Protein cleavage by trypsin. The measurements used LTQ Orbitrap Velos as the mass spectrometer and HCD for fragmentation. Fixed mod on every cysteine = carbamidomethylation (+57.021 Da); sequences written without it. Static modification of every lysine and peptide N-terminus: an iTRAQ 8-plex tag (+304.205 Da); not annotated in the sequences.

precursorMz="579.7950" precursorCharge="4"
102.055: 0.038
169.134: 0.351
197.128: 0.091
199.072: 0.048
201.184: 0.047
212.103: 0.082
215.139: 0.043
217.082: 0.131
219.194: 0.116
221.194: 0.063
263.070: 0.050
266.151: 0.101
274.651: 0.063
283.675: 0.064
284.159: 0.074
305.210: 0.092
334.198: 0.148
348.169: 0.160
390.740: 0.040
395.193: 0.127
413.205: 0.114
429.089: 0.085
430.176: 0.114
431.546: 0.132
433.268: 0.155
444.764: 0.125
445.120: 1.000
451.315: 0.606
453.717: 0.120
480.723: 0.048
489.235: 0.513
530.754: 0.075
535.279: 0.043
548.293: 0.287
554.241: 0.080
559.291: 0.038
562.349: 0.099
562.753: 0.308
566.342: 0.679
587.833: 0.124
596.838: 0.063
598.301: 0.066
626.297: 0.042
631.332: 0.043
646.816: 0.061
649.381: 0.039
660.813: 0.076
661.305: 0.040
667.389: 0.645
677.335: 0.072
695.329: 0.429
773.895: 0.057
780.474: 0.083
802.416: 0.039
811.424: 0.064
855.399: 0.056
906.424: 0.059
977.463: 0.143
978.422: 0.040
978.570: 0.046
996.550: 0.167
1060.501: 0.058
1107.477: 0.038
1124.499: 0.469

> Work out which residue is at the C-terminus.
Lysine, i.e. K.

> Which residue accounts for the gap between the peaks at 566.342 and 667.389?
The peaks are 101.047 apart, matching threonine (T) with residue mass 101.048.

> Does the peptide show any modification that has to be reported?
Yes, this peptide has oxidation on M3 and oxidation on M7.

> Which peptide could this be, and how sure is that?
QDM[Oxidation]PNAM[Oxidation]PVSELTDK
P(correct): 99%

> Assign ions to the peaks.
m/z 102.055: E immonium
m/z 169.134: internal PV-28
m/z 197.128: internal PV
m/z 199.072: internal SE-18
m/z 212.103: internal PN
m/z 215.139: internal LT
m/z 217.082: internal SE
m/z 263.070: internal DM[Oxidation]
m/z 266.151: internal PVS-18
m/z 283.675: y2^2
m/z 284.159: internal PVS
m/z 305.210: whole tag
m/z 334.198: y3^2
m/z 390.740: y4^2
m/z 413.205: internal PVSE
m/z 430.176: internal M[Oxidation]PNA
m/z 433.268: b1
m/z 451.315: y1
m/z 548.293: b2
m/z 566.342: y2
m/z 587.833: y8-18^2
m/z 596.838: y8^2
m/z 626.297: internal PNAM[Oxidation]PV
m/z 631.332: b3-64
m/z 649.381: y3-18
m/z 667.389: y3
m/z 695.329: b3
m/z 780.474: y4
m/z 802.416: y12-18^2
m/z 811.424: y12^2
m/z 906.424: b5
m/z 977.463: b6
m/z 996.550: y6
m/z 1060.501: b7-64
m/z 1107.477: b7-17
m/z 1124.499: b7

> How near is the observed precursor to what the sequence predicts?
The deviation from the calculated m/z of 579.7972 is -3.9 ppm.

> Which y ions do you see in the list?
y1, y2, y3, y4, y6, y8 and y12.

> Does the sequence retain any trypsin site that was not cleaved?
It has none.